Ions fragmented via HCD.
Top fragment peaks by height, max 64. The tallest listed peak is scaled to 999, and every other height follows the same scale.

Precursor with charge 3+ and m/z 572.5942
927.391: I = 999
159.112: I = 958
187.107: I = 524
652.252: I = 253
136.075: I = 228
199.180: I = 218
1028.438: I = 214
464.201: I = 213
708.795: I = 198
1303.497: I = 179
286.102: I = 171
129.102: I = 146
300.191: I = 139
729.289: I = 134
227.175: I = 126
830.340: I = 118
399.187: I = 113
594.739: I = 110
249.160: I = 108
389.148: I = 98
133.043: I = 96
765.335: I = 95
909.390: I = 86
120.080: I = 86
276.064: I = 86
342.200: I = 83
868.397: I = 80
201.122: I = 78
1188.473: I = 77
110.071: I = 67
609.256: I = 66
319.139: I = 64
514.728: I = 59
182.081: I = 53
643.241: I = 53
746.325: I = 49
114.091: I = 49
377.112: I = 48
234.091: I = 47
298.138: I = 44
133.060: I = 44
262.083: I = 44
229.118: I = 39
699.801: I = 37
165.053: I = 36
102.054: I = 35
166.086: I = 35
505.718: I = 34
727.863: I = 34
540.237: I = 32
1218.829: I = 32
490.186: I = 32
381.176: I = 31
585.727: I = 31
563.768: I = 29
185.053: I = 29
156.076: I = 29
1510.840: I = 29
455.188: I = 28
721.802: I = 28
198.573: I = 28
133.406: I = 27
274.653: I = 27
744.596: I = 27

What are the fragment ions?
182.081,y1+
319.139,y2+
729.289,y6+
830.340,y7+
927.391,y8+
464.201,y8++
1028.438,y9+
514.728,y9++
1188.473,y10+
594.739,y10++
1303.497,y11+
652.252,y11++
708.795,y12++
765.335,y13++
187.107,b2+
300.191,b3+
909.390,y8-H2O+
505.718,y9-H2O++
643.241,y11-H2O++
159.112,a2+
199.180,internal IL-CO
201.122,internal LD-CO
227.175,internal IL
229.118,internal LD
234.091,internal C[+57.0215]T-CO
262.083,internal C[+57.0215]T
276.064,internal DC[+57.0215]
342.200,internal ILD
377.112,internal DC[+57.0215]T
389.148,internal LDC[+57.0215]
609.256,internal PTGTHD
110.071,Imm-H
133.043,Imm-C(cam)
136.075,Imm-Y

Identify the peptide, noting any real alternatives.
SVILDC[+57.0215]TPTGTHDHY
Posterior probability: 0.99
Alternative assignments: none in contention

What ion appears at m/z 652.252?
The peak at m/z 652.252 comes from y11++, that is, the last 11 residues (DCTPTGTHDHY), charge 2+.

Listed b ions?
b2 and b3.

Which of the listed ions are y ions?
y1, y2, y6, y7, y8, y9, y10, y11, y12 and y13.